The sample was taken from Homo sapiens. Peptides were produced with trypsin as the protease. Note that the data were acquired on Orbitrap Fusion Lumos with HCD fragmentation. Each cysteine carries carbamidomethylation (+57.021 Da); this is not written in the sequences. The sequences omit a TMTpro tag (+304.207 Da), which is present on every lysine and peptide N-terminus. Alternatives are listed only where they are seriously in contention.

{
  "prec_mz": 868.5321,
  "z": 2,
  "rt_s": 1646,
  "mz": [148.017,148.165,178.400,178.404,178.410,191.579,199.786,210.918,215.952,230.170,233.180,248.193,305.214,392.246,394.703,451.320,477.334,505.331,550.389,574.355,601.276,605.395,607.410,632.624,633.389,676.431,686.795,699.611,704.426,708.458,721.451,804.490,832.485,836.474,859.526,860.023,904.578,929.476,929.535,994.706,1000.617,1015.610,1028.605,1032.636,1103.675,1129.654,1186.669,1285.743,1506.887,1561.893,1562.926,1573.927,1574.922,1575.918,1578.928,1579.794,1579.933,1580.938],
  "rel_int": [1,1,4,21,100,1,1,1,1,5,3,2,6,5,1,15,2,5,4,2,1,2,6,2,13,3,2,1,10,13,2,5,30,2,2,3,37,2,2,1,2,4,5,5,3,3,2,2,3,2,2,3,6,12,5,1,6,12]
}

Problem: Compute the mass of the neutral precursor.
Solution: 1735.050 Da, i.e. (m/z − 1.00728) × 2.

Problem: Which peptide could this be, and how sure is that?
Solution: SLQAQPVTGVK
ID confidence: very strong, 99%

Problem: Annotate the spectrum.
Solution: 904.58 = y6+, 832.49 = b5+, 451.32 = y1+, 708.46 = y4+, 633.39 = b3+, 704.43 = b4+, 607.41 = y3+, 305.21 = whole tag, 505.33 = b2+, 392.25 = b1+, 804.49 = a5+, 1028.61 = b7+, 1032.64 = y7+, 1015.61 = y7-NH3+, 550.39 = y2+, 860.02 = precursor-NH3++, 1129.65 = b8+, 1103.68 = y8+, 676.43 = a4+, 605.40 = a3+, 1285.74 = b10+, 859.53 = precursor-H2O++, 1000.62 = a7+, 929.54 = b6+, 477.33 = a2+, 1186.67 = b9+

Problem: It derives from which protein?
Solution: Adhesion G protein-coupled receptor A3 (ADGRA3, Q8IWK6), residues 219 to 229.